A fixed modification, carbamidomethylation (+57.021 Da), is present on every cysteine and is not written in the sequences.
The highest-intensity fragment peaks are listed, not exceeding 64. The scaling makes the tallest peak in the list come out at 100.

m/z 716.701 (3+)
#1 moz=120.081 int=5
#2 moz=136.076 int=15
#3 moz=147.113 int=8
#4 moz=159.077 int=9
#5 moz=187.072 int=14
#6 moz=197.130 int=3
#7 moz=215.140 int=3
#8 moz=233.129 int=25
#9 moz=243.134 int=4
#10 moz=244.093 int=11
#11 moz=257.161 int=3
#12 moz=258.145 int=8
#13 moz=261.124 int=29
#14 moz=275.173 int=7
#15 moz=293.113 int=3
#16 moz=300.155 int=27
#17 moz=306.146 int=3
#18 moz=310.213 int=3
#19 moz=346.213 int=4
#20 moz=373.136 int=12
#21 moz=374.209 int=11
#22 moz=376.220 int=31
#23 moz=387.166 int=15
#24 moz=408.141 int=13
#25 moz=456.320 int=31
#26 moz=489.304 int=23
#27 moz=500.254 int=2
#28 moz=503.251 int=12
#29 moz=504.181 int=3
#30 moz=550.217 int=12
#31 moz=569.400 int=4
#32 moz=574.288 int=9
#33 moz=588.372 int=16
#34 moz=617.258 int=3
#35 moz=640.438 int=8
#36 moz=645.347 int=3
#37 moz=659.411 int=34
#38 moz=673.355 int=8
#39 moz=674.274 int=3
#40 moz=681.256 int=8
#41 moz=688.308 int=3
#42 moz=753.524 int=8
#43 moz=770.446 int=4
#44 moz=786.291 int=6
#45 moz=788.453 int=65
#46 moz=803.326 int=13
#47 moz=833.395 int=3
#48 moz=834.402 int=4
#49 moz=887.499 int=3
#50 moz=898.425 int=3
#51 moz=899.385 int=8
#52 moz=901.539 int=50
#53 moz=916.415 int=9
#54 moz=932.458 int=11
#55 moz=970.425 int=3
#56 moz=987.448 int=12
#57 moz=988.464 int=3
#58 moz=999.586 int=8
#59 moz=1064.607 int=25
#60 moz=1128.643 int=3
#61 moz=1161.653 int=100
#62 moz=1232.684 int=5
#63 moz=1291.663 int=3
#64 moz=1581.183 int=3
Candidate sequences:
1. DALMNEELAPYIEAVLTQK (confident)
PTMs: none
Monoisotopic mass: 2147.0820 Da
Explained intensity: 78%
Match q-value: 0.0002
From protein: Tetratricopeptide repeat protein 27 (LOC113508758, A0A7E5X547)
Taxon: Trichoplusia ni
Measured neutral mass: 2147.081 Da
Stretches of unproven order: D1-A2, M4-E7
Ions assigned:
#1 moz=120.081 int=5 id=none
#2 moz=136.076 int=15 id=imm(Y)
#3 moz=147.113 int=8 id=y1
#4 moz=159.077 int=9 id=a2
#5 moz=187.072 int=14 id=b2
#6 moz=197.130 int=3 id=int LT-H2O
#7 moz=215.140 int=3 id=int LT
#8 moz=233.129 int=25 id=int PY-CO
#9 moz=243.134 int=4 id=int EL
#10 moz=244.093 int=11 id=int NE
#11 moz=257.161 int=3 id=y2-H2O
#12 moz=258.145 int=8 id=y2-NH3
#13 moz=261.124 int=29 id=int PY
#14 moz=275.173 int=7 id=y2
#15 moz=293.113 int=3 id=none
#16 moz=300.155 int=27 id=b3
#17 moz=306.146 int=3 id=none
#18 moz=310.213 int=3 id=none
#19 moz=346.213 int=4 id=none
#20 moz=373.136 int=12 id=int NEE
#21 moz=374.209 int=11 id=int PYI
#22 moz=376.220 int=31 id=y3
#23 moz=387.166 int=15 id=none
#24 moz=408.141 int=13 id=none
#25 moz=456.320 int=31 id=none
#26 moz=489.304 int=23 id=y4
#27 moz=500.254 int=2 id=none
#28 moz=503.251 int=12 id=int PYIE
#29 moz=504.181 int=3 id=none
#30 moz=550.217 int=12 id=none
#31 moz=569.400 int=4 id=none
#32 moz=574.288 int=9 id=int PYIEA
#33 moz=588.372 int=16 id=y5
#34 moz=617.258 int=3 id=none
#35 moz=640.438 int=8 id=none
#36 moz=645.347 int=3 id=none
#37 moz=659.411 int=34 id=y6
#38 moz=673.355 int=8 id=int PYIEAV
#39 moz=674.274 int=3 id=none
#40 moz=681.256 int=8 id=none
#41 moz=688.308 int=3 id=none
#42 moz=753.524 int=8 id=none
#43 moz=770.446 int=4 id=y7-H2O
#44 moz=786.291 int=6 id=b7-NH3
#45 moz=788.453 int=65 id=y7
#46 moz=803.326 int=13 id=b7
#47 moz=833.395 int=3 id=none
#48 moz=834.402 int=4 id=none
#49 moz=887.499 int=3 id=none
#50 moz=898.425 int=3 id=none
#51 moz=899.385 int=8 id=b8-NH3
#52 moz=901.539 int=50 id=y8
#53 moz=916.415 int=9 id=b8
#54 moz=932.458 int=11 id=none
#55 moz=970.425 int=3 id=b9-NH3
#56 moz=987.448 int=12 id=b9
#57 moz=988.464 int=3 id=none
#58 moz=999.586 int=8 id=none
#59 moz=1064.607 int=25 id=y9
#60 moz=1128.643 int=3 id=none
#61 moz=1161.653 int=100 id=y10
#62 moz=1232.684 int=5 id=y11
#63 moz=1291.663 int=3 id=none
#64 moz=1581.183 int=3 id=none

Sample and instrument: Organisms in this study: Spodoptera frugiperda and Trichoplusia ni. Recorded for this sample: strain: High Five; material: cells; extract: tryptic peptides, high pH reversed-phase prefractionated; method: MaxQuant Andromeda peak list, HCD FTMS. Enzyme: trypsin. Peaks come from MaxQuant's processed lists, in which most multiply charged fragments are given as 1+.